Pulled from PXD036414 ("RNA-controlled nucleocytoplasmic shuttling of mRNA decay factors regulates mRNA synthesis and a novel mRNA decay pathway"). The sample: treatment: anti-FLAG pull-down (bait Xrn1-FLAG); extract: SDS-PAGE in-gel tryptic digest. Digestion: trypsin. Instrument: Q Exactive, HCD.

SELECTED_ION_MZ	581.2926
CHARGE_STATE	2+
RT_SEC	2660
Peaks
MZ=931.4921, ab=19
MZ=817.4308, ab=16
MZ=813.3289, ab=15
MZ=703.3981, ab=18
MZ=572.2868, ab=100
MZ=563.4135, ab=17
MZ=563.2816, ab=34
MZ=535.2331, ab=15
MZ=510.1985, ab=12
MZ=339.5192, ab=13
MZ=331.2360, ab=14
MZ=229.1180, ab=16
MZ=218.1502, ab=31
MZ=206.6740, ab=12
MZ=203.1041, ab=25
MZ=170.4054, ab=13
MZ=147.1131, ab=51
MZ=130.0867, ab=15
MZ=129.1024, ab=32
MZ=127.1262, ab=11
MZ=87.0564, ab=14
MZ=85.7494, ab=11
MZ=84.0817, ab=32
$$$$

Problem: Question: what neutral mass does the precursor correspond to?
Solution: The m/z less the proton mass (1.00728), all multiplied by 2, is 1160.571 Da.

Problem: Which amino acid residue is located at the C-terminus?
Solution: K, lysine.

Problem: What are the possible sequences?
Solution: {"ETNNEKDIAK": "very high, 99%"}

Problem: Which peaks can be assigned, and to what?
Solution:
ion	m/z
y1	147.11
y2	218.15
y3	331.24
y6	703.40
y7	817.43
y8	931.49
y1-H2O	129.10
y1-NH3	130.09
b7-H2O	813.33
a2	203.10
parent-H2O^2	572.29
int DI	229.12
imm. K-NH3	84.08
imm. N	87.06

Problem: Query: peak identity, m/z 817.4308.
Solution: m/z 817.4308 = y7; the last 7 residues (NEKDIAK), charge 1+.